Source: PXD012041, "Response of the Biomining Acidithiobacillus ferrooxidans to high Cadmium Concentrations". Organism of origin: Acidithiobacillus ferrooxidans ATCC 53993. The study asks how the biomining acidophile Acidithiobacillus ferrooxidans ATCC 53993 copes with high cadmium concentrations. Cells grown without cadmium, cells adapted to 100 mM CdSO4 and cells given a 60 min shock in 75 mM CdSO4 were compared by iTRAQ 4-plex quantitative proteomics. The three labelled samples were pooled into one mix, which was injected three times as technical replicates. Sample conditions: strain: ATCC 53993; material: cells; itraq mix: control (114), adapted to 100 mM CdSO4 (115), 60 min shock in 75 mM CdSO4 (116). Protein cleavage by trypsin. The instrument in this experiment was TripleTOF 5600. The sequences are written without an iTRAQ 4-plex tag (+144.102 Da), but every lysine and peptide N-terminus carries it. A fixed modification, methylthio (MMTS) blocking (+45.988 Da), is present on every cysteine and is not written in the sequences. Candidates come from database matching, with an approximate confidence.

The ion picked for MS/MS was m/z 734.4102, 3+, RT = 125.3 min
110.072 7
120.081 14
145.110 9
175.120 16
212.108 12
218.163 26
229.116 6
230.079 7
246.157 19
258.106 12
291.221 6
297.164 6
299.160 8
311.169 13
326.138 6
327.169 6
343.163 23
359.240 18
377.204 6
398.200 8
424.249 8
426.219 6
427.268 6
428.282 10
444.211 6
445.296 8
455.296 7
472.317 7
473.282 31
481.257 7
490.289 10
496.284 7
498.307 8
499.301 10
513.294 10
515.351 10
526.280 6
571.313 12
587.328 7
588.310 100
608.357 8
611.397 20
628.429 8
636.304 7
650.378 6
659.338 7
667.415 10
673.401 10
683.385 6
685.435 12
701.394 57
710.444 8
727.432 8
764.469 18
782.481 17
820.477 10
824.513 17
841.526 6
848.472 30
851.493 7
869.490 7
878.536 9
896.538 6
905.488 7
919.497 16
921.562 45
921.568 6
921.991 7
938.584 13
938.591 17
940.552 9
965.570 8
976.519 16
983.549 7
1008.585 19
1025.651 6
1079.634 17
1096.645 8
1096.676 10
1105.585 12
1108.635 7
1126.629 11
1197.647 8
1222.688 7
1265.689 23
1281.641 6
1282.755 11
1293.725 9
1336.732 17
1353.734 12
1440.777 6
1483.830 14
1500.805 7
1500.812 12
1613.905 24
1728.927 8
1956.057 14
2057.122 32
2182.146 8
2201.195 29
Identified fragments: immonium F (120.081), cleaved tag (145.110), y1 (175.120), a1 (218.163), int. DL (229.116), b1 (246.157), int. AGE (258.106), int. PNV (311.169), int. LND (343.163), b2 (359.240), int. SPNV (398.200), a3 (445.296), b3 (473.282), y4-NH3 (498.307), y4 (515.351), b4 (588.310), y5-NH3 (611.397), y5 (628.429), a5 (673.401), b5-H2O (683.385), b5 (701.394), y7-NH3 (824.513), y7 (841.526), b6 (848.472), b7 (919.497), y8-NH3 (921.562), y17(2+) (921.991), y8 (938.591), b8 (976.519), y9-NH3 (1008.585), y10-NH3 (1079.634), y10 (1096.645), b9 (1105.585), y12-NH3 (1265.689), y13-NH3 (1336.732), y13 (1353.734), y14-NH3 (1483.830), y14 (1500.812), y15 (1613.905), y16 (1728.927), y18 (1956.057), prec (2201.195)
First choice: TLNDLFAGEASPNVIALRR - 99%
Modifications: only the fixed ones | Calculated mass: 2200.2086 Da | Intensity explained: 61% | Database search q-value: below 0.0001 | From protein: 3,4-dihydroxy-2-butanone 4-phosphate synthase (ribB, A0A2W1KJP2) | Residues: 262-280 | Precursor neutral mass: 2200.209 Da | Residues whose order the peaks leave open: A10-S11, N13-V14, A16-R18